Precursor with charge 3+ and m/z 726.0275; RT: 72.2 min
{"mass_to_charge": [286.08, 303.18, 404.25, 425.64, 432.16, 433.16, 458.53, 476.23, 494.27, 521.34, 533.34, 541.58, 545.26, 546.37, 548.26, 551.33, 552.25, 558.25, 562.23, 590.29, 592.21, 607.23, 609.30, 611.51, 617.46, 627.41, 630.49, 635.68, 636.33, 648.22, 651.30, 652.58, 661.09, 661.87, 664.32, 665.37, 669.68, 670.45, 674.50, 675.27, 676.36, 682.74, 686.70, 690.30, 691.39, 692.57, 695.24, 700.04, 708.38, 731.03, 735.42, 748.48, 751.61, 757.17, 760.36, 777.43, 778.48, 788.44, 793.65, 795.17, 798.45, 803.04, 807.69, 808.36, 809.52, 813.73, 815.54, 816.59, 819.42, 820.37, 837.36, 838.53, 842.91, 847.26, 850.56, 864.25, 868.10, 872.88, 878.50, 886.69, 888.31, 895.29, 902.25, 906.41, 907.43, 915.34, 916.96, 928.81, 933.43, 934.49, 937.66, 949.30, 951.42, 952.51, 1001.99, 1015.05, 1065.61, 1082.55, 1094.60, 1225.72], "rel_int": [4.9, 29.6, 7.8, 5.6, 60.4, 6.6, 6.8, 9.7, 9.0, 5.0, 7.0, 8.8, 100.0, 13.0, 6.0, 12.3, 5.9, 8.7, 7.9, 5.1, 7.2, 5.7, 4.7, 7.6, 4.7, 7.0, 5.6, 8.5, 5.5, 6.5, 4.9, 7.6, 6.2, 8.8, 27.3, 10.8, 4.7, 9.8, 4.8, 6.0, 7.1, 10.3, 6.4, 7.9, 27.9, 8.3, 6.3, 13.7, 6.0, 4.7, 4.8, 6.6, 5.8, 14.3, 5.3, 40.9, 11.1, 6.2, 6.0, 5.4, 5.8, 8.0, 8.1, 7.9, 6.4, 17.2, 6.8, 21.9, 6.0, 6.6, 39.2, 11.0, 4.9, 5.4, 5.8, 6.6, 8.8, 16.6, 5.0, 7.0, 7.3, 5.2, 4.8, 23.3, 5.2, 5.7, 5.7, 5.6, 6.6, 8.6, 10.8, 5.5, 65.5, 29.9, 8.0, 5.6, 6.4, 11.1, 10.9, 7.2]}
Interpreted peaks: y2 +QR (303.18), y3 +E (432.16), y4 +I (545.26), y5 +Y (708.38), y6 +E (837.36), y7 +N (951.42), y7 2+ (476.23), y8 +M (1082.55), y9 2+ +T (592.21), y10 2+ +S (635.68), y12 2+ +LE (757.17), y13 2+ +L (813.73), b4 (404.25), b5 +F (551.33), b6 +L (664.32), b7 +L (777.43), b8 +E (906.41), b10 +ST (1094.60), b11 +M (1225.72), b12 2+ +N (670.45), b14 2+ +EY (816.59), b15 2+ +I (872.88), b16 2+ +E (937.66), y2-NH3 (286.08), y5-H2O (690.30), y6-NH3 (820.37), y7-H2O (933.43), y7-NH3 (934.49), y11-H2O 2+ or y5-NH3 (691.39), y3 M+1 (433.16), y4 M+1 (546.37), b5 M+1 (552.25), b6 M+1 (665.37), b7 M+1 (778.48), y6 M+1 (838.53), b8 M+1 (907.43), y7 M+1 (952.51)
Best hit: GKFAFLLESTMNEYIEQR
Posterior probability: 99%
Modifications: none
Chemical formula: C98H150N24O30S
Calculated mass: 2175.0670 Da
Precursor neutral mass: 2175.061 Da
Residues whose order the peaks leave open: G1-A4, Q17-R18

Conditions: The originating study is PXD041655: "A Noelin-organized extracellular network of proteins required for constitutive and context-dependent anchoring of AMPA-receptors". The study's record names Mus musculus and Rattus norvegicus. Conditions of this sample: method: Orbitrap Elite, nanoLC-MS/MS, CID top-10, positive; genotype: wild type; treatment: affinity purification with anti-GluA1-4 antibody mix. Peptides were produced with trypsin as the protease. How were the ions fragmented? By CID. Fragments were measured at unit resolution, so match them within 0.5 m/z.